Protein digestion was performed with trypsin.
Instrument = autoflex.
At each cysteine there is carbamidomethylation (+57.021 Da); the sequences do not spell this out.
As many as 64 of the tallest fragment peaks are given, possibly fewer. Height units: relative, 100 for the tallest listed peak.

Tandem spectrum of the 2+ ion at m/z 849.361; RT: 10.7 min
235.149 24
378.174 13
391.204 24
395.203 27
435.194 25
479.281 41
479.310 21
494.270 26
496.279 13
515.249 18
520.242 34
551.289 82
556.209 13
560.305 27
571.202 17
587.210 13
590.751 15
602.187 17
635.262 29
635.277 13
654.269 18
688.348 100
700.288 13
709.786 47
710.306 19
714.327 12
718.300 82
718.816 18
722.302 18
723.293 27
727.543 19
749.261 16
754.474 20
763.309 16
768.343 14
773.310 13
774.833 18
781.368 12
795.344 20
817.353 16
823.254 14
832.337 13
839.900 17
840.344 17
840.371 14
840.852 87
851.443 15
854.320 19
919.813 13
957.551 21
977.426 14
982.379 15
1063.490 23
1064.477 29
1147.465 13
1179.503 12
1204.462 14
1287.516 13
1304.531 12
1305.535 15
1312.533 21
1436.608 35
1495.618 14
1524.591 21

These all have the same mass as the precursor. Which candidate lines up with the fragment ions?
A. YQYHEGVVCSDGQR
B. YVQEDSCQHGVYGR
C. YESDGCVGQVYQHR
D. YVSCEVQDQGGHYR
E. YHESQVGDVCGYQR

Answer B: YVQEDSCQHGVYGR.

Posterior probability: 0.99
Peak labels: y3-NH3 378.174 | b3 391.204 | y3 395.203 | y4 494.270 | b4 520.242 | y5 551.289 | b5 635.262 | y11²⁺ 654.269 | y6 688.348 | y12-NH3²⁺ 709.786 | y12²⁺ 718.300 | b6 722.302 | p-H2O²⁺ 840.371 | p-NH3²⁺ 840.852 | y9 1063.490 | b9 1147.465 | b10 1204.462